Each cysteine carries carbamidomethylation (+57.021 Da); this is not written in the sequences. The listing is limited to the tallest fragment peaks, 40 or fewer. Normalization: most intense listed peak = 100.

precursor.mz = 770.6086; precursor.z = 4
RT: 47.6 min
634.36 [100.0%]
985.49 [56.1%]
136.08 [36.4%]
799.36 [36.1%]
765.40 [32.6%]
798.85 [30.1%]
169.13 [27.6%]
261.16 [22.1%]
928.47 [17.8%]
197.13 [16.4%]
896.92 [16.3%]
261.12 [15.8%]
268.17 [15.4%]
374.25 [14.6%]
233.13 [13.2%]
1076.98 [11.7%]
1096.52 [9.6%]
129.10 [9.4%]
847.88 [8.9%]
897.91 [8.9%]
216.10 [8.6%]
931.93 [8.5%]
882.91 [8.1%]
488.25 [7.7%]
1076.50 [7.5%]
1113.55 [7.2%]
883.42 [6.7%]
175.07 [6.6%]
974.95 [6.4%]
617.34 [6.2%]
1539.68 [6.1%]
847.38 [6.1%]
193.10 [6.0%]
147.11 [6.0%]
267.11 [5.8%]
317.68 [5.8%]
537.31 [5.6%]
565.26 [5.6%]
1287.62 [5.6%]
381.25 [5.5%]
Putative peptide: PVALEEHFRDDDDGPVSSQGYMPYLNK - 99%
PTMs: none; Chemical formula: C135H199N35O46S; Calculated mass: 3078.4029 Da; From protein: Differentially expressed in FDCP 6 homolog (DEF6, Q9H4E7); Organism: Homo sapiens; Observed mass: 3078.405 Da; Order not fixed by the main ion series: P1-V2, E5-D13
Peak annotations:
mz,ion
634.36,y5+
985.49,y8+
136.08,immonium Y
799.36,b14++ 13C
765.40,y6+
798.85,b14++
169.13,a2+
261.16,y2+
928.47,y7+
197.13,b2+
896.92,b16++
261.12,PY internal
268.17,b3+
374.25,y3+
233.13,PY-CO internal
1096.52,y9-NH3+
129.10,y1-H2O+
216.10,SQ internal
931.93,b17-NH3++
488.25,PYLN internal
1076.50,b20++
1113.55,y9+
175.07,SS internal
974.95,b18-H2O++
617.34,y5-NH3+
1539.68,b13+
847.38,b15++
147.11,y1+
317.68,y5++
537.31,y4+
565.26,b15+++
1287.62,y11+
381.25,b4+

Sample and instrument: Organism(s): Homo sapiens. Fragmentation used: HCD.